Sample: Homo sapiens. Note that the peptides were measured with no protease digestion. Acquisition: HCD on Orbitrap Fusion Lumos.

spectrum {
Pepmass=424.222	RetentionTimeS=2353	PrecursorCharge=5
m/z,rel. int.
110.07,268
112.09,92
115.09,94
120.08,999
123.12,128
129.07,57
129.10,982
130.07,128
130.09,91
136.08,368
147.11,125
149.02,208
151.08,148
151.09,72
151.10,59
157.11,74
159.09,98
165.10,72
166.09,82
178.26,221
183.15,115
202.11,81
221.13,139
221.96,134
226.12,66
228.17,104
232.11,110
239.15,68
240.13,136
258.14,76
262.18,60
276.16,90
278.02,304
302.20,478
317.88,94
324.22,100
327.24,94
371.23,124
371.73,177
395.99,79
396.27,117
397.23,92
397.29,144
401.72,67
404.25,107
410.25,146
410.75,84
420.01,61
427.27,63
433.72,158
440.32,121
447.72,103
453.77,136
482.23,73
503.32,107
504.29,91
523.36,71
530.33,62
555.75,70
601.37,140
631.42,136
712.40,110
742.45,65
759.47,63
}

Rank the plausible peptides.
KM[Oxidation]REWFSETFQKVKEK
How sure: 95%
Lower-ranked matches: none close

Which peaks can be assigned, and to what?
imm R-NH3: 112.09
imm F: 120.08
y1-H2O: 129.10
y1-NH3: 130.09
y1: 147.11
imm W: 159.09
y2-H2O: 258.14
y2: 276.16
y6-H2O²⁺: 371.23
y6-NH3²⁺: 371.73
y3: 404.25
b6²⁺: 447.72
y7²⁺: 453.77
b7-H2O²⁺: 482.23
y4: 503.32
y8²⁺: 504.29
b8²⁺: 555.75
y5: 631.42
y6-NH3: 742.45
y6: 759.47

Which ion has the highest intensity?
The ion imm F accounts for m/z 120.08: the immonium ion of phenylalanine.

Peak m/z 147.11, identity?
m/z 147.11 represents y1, namely the last residue (K), charge 1+.

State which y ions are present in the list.
y1, y2, y3, y4, y5, y6, y7 and y8.

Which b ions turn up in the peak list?
b6 and b8.